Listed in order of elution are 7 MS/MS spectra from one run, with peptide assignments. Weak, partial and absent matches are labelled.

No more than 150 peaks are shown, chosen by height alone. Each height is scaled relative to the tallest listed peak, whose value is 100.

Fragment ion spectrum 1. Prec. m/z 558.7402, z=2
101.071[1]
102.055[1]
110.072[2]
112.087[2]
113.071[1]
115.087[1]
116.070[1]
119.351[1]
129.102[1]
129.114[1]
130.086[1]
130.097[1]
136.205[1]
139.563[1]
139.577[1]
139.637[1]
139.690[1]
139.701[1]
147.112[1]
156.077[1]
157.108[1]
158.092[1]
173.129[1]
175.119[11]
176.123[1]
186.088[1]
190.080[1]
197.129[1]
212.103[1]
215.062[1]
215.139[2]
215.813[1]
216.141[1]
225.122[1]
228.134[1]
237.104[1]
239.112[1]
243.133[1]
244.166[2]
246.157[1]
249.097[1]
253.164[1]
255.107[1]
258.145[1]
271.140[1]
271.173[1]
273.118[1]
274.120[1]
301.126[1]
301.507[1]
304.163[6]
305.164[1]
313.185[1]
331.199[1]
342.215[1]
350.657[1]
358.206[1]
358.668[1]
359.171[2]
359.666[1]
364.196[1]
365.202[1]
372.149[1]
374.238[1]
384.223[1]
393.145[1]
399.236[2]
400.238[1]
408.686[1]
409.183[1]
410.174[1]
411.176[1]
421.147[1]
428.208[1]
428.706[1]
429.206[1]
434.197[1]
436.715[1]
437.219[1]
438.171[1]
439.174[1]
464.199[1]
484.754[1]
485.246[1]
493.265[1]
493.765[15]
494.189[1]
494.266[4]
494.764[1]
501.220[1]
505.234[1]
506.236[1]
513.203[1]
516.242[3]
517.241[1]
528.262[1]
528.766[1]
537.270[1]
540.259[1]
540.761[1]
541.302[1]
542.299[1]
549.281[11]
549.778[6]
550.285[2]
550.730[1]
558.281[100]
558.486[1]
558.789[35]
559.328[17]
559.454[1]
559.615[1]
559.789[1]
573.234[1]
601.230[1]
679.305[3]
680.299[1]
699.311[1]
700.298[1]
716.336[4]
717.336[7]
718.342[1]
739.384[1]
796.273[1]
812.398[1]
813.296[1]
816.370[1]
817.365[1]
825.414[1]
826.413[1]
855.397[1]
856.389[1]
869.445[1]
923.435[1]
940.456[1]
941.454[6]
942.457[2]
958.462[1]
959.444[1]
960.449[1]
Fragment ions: 101.071 immonium Q, 102.055 immonium E, 110.072 immonium H, 112.087 immonium R-NH3, 129.114 immonium R, 157.108 y1-H2O, 158.092 y1-NH3, 175.119 y1, 176.123 y1 iso1, 273.118 a3, 274.120 a3 iso1, 301.126 b5^2, 304.163 y2, 305.164 y2 iso1, 408.686 y6^2, 421.147 b4-NH3, 438.171 b4, 439.174 b4 iso1, 464.199 y7-NH3^2, 501.220 y8^2, 516.242 y4, 517.241 y4 iso1, 601.230 b5, 679.305 y5, 816.370 y6
Proposed peptides:
* DGQHYPDER (prob. 0.65)
Measured neutral mass: 1115.466 Da

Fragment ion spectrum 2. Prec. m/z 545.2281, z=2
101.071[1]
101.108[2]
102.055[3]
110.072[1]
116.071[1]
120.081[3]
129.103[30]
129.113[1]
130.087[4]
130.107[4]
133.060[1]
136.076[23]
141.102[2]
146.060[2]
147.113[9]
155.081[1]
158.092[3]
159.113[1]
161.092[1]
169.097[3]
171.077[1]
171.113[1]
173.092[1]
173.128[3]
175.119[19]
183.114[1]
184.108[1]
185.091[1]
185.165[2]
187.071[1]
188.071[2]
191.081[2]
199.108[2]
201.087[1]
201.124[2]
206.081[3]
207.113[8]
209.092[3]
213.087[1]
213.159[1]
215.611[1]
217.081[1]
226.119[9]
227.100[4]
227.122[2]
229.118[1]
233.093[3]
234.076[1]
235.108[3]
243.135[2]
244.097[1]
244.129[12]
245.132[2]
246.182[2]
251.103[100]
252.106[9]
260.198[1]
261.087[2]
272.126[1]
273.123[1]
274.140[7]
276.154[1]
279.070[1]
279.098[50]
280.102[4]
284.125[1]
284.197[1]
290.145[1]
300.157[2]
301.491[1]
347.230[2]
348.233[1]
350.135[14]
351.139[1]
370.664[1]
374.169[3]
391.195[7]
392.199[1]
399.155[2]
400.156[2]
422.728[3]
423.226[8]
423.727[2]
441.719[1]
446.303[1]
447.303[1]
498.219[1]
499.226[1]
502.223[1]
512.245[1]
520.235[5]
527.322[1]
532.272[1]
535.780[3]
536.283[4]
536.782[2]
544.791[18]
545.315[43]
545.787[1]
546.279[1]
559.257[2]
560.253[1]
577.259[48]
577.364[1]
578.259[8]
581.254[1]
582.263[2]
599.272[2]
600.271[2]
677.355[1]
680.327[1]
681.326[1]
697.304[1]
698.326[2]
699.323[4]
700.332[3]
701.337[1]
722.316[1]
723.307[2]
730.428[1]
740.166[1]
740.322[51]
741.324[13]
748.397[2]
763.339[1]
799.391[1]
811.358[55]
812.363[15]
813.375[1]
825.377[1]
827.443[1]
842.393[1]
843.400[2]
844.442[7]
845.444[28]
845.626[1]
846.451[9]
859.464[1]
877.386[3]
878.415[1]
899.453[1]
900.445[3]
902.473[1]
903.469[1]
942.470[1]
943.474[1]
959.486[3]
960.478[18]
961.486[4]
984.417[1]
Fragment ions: 102.055 immonium E, 129.113 immonium R, 136.076 immonium Y, 158.092 y1-NH3, 175.119 y1, 187.071 int. GE, 207.113 int. YA-CO, 217.081 int. TD, 235.108 int. YA, 251.103 a2, 252.106 a2 iso1, 261.087 b2-H2O, 273.123 y2-NH3, 279.098 b2, 280.102 b2 iso1, 290.145 y2, 350.135 b3, 351.139 b3 iso1, 370.664 y6^2, 374.169 y3-NH3, 391.195 y3, 392.199 y3 iso1, 502.223 y4-H2O, 520.235 y4, 577.259 y5, 578.259 y5 iso1, 722.316 y6-H2O, 740.322 y6, 741.324 y6 iso1, 811.358 y7, 812.363 y7 iso1
Proposed peptides:
* DYAYGETDR (prob. 0.95)
Modifications: none; Precursor mass error: +0.5 ppm; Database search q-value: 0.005; Measured neutral mass: 1088.442 Da

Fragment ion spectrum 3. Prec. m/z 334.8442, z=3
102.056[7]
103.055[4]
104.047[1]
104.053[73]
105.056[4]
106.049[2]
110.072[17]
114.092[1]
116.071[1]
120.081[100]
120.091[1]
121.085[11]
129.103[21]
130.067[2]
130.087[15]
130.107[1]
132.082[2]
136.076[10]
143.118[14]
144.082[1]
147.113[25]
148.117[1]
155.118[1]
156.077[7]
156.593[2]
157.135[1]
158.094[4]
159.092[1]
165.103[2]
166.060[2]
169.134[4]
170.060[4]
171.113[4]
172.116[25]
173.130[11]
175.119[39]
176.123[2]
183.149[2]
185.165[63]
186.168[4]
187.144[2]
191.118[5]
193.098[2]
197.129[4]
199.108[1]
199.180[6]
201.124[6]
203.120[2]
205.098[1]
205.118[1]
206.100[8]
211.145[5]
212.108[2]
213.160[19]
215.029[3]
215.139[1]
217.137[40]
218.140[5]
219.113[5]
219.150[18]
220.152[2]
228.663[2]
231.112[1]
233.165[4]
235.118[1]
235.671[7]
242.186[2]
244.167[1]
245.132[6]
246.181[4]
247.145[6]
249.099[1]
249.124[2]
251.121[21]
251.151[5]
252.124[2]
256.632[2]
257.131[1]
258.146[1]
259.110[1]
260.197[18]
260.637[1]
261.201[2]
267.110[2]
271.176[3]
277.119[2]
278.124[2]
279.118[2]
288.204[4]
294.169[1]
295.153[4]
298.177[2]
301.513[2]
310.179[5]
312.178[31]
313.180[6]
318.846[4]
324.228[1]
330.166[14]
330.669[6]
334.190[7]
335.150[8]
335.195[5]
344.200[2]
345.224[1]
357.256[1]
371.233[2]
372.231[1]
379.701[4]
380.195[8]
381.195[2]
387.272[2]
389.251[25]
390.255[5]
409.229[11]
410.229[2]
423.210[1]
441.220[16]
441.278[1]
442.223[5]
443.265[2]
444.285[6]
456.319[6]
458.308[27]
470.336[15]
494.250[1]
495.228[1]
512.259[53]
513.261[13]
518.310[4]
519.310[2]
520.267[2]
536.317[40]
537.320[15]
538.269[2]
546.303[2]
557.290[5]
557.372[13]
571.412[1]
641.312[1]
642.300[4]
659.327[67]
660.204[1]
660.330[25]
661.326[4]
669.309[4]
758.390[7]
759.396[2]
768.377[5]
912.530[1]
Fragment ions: 102.056 immonium E, 104.053 immonium M, 105.056 immonium M iso1, 110.072 immonium H, 120.081 immonium F, 121.085 immonium F iso1, 158.094 y1-NH3, 175.119 y1, 176.123 y1 iso1, 217.137 a2, 218.140 a2 iso1, 245.132 b2, 256.632 y4^2, 330.166 y5^2, 330.669 y5^2 iso1, 344.200 b3, 379.701 y6^2, 494.250 y4-H2O, 495.228 y4-NH3, 512.259 y4, 513.261 y4 iso1, 641.312 y5-H2O, 642.300 y5-NH3, 659.327 y5, 660.330 y5 iso1, 758.390 y6, 759.396 y6 iso1
Proposed peptides:
* LMVFEHAR (prob. 0.25)
* LMVFEAHR (prob. 0.10)
Two adjacent residues could be the other way round.
Measured neutral mass: 1001.511 Da

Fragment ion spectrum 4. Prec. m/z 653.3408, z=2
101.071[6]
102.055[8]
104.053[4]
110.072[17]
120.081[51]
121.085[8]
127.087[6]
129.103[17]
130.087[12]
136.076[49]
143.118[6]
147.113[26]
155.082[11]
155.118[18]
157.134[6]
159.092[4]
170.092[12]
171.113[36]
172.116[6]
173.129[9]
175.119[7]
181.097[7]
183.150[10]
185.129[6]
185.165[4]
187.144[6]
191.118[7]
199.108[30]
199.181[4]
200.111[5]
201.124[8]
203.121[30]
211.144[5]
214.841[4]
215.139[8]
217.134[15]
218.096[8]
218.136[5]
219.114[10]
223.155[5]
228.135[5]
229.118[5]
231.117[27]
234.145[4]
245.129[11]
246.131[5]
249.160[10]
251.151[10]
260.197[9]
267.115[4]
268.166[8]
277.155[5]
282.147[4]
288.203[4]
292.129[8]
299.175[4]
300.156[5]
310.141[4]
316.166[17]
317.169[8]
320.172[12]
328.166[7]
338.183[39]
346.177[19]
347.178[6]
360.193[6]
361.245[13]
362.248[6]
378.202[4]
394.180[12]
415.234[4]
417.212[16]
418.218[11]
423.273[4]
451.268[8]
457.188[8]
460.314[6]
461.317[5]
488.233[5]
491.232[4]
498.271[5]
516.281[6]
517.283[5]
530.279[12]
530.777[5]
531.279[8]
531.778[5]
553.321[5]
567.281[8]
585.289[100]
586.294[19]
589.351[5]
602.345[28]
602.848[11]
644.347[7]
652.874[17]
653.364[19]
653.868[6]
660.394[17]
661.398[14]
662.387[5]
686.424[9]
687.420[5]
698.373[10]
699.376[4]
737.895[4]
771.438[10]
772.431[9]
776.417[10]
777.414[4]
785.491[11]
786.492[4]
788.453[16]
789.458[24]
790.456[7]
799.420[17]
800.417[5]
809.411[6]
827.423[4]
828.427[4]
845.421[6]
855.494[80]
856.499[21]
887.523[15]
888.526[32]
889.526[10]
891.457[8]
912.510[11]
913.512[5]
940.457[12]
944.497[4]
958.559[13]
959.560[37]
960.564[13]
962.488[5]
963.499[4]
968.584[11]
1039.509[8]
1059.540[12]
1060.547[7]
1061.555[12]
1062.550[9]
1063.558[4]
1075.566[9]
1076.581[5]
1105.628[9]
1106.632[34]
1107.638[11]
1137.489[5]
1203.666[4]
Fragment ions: 102.055 immonium E, 104.053 immonium M, 129.103 y1-H2O, 130.087 y1-NH3, 136.076 immonium Y, 147.113 y1, 203.121 a2, 231.117 b2, 310.141 int. PPD, 360.193 int. YLT-H2O, 378.202 int. YLT, 394.180 b3, 488.233 y4, 567.281 y5-H2O, 585.289 y5, 586.294 y5 iso1, 698.373 y6, 699.376 y6 iso1, 799.420 y7, 800.417 y7 iso1, 912.510 y8, 913.512 y8 iso1, 1075.566 y9
Proposed peptides:
* VMYLTIPPDEK (prob. 0.95)
Modifications: none; Precursor mass error: -1.2 ppm; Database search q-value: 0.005; Measured neutral mass: 1304.667 Da
Probably mixed in: TPFAVQAEVTLK, 2+, precursor 652.37. Ions: 199.108 b2, 260.197 y2, 346.177 b3, 361.245 y3, 417.212 b4, 460.314 y4, 516.281 b5, 660.394 y6, 788.453 y7, 887.523 y8, 958.559 y9, 1105.628 y10

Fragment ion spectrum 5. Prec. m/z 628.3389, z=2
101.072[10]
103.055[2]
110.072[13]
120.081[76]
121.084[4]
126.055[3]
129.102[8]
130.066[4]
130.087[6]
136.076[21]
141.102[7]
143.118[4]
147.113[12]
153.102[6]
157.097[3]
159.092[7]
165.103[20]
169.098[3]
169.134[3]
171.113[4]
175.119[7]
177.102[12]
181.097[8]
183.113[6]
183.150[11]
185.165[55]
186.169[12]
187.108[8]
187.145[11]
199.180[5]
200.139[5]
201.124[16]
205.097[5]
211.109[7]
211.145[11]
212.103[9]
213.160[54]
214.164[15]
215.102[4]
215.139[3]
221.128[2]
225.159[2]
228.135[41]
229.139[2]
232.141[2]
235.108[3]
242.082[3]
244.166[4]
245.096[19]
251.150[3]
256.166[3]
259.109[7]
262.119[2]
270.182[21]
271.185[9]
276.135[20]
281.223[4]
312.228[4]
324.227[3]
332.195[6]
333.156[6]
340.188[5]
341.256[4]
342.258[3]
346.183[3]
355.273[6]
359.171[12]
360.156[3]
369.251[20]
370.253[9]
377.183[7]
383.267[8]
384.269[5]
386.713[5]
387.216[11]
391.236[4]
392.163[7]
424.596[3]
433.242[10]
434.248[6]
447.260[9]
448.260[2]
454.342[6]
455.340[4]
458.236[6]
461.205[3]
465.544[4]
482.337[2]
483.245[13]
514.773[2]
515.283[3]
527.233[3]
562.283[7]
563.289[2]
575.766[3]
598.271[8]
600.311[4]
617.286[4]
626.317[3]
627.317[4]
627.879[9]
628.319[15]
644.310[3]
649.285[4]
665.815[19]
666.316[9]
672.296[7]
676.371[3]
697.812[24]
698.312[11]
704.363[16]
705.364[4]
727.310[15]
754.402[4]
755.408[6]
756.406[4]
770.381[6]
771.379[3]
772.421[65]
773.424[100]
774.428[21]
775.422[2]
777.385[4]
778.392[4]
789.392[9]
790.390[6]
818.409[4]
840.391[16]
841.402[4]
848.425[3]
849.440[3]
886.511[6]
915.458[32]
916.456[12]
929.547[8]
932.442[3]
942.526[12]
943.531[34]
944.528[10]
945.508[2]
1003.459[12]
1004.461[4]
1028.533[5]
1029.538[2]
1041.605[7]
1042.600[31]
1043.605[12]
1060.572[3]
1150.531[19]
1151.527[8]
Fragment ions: 120.081 immonium F, 121.084 immonium F iso1, 129.102 y1-H2O, 130.087 y1-NH3, 147.113 y1, 200.139 a2, 211.109 b2-NH3, 228.135 b2, 229.139 b2 iso1, 244.166 y2, 391.236 y3, 458.236 y8^2, 514.773 y9^2, 704.363 y6, 705.364 y6 iso1, 818.409 y7, 848.425 b8-NH3, 915.458 y8, 916.456 y8 iso1, 1028.533 y9, 1029.538 y9 iso1
Proposed peptides:
* INLPNPSEFPK (prob. 0.90)
Modifications: none; Precursor mass error: +1.9 ppm; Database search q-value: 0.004; Measured neutral mass: 1254.663 Da

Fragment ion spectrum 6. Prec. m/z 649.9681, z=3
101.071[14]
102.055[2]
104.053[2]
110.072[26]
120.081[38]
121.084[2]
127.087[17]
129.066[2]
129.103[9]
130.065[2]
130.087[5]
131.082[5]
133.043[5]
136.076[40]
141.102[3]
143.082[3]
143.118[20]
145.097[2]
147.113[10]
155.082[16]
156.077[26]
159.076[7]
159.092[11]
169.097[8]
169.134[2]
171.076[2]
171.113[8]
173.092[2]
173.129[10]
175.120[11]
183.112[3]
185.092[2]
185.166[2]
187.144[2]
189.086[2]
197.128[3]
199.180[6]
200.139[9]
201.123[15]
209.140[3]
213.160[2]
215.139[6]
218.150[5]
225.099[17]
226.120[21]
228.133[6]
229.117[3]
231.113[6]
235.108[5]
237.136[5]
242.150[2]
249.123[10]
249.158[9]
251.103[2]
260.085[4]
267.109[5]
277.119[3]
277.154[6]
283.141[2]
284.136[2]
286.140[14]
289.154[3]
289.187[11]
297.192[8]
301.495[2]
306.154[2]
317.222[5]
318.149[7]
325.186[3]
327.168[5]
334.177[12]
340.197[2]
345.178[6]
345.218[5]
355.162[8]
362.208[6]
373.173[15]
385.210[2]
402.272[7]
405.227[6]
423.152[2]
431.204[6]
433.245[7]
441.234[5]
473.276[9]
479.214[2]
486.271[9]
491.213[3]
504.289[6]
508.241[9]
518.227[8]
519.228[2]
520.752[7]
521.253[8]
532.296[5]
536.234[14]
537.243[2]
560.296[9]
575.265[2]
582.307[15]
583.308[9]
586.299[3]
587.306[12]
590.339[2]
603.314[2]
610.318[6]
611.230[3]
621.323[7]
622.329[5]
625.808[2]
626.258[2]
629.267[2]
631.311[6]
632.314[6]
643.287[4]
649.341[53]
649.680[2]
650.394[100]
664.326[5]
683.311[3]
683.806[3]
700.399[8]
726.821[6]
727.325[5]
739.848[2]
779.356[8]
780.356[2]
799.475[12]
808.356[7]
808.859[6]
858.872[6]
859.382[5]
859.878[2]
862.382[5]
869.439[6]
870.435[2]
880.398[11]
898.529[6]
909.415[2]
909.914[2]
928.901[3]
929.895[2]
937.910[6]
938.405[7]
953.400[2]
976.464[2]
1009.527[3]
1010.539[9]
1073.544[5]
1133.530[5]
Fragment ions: no ion series assigned
Proposed peptides: no confident match
Measured neutral mass: 1946.882 Da

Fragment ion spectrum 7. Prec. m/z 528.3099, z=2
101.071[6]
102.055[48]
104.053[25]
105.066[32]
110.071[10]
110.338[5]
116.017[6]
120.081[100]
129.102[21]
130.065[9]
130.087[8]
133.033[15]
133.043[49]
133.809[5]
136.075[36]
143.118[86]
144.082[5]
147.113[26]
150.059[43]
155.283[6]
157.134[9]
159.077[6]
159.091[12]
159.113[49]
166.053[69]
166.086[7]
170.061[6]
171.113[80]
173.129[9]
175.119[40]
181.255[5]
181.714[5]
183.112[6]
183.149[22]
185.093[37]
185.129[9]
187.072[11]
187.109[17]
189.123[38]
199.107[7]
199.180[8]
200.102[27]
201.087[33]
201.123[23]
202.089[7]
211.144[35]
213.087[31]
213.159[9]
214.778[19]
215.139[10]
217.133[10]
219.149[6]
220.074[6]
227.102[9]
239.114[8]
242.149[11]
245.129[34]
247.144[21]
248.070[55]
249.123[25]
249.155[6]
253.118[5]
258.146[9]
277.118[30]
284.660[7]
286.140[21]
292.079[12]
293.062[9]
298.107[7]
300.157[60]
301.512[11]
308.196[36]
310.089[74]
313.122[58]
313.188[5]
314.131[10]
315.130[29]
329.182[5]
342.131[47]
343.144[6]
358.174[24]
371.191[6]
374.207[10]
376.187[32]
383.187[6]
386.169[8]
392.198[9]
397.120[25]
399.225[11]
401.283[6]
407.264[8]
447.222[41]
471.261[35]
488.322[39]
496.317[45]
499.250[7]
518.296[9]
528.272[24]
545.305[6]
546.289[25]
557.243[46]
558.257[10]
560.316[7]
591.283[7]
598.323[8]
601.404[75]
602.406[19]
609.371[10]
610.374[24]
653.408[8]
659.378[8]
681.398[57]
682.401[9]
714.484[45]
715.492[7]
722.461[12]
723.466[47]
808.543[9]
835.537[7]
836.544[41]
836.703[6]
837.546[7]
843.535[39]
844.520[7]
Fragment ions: 102.055 immonium E, 175.119 y1, 185.093 a2, 213.087 b2, 342.131 b3, 488.322 y4, 601.404 y5, 602.406 y5 iso1, 714.484 y6, 715.492 y6 iso1, 843.535 y7
Proposed peptides:
* DPELLSLIR (prob. 0.80)
Measured neutral mass: 1054.605 Da

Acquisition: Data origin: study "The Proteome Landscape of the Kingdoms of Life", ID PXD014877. Conditions of this sample: organism: Gallus gallus; fraction: high-pH fraction 7. Digestion: trypsin. Data were collected with HCD fragmentation on Q Exactive.